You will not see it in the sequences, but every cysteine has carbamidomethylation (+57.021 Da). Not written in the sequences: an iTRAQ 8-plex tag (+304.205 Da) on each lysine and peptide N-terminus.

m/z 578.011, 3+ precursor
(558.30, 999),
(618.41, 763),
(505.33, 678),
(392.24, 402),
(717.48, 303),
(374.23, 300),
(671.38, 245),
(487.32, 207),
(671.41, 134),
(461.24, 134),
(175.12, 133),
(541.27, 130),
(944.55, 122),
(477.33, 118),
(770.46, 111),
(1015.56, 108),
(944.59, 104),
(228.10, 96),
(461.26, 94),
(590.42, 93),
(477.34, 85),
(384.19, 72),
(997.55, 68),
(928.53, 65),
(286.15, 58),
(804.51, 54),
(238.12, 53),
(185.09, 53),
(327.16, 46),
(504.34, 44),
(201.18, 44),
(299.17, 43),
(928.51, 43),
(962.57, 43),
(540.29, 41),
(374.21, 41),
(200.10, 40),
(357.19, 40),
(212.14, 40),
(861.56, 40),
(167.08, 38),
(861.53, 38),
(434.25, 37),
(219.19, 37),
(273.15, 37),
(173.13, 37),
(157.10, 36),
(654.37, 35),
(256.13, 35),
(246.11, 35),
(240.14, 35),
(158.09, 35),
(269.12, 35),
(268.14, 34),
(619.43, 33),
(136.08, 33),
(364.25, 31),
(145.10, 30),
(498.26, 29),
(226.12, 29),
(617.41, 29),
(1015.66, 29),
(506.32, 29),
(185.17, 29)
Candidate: SIIVSGTVLPSAQR (confidence 99%)
Share of listed intensity explained: 74%
Bonds covered: 12 of 13
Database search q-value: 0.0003
Peaks accounted for: 157.10: int PS-CO; 158.09: y1-NH3; 167.08: int PS-H2O; 175.12: y1; 185.09: int PS; 200.10: int AQ; 286.15: y2-NH3; 357.19: y3-NH3; 364.25: a1; 374.21: y3; 384.19: int PSAQ; 392.24: b1; 461.24: y4; 477.34: a2; 487.32: b2-H2O; 505.33: b2; 540.29: y5-H2O; 541.27: y5-NH3; 558.30: y5; 590.42: a3; 618.41: b3; 654.37: y6-NH3; 671.38: y6; 717.48: b4; 770.46: y7; 804.51: b5; 861.53: b6; 928.53: y9; 944.59: b7-H2O; 962.57: b7; 997.55: y10-H2O; 1015.56: y10

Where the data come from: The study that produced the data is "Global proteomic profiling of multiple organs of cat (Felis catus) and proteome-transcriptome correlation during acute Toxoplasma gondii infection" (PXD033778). The sample is from Felis catus. Experimental condition: time: 7 days post-infection. The enzyme used for digestion was trypsin. The instrument in this experiment was TripleTOF 5600.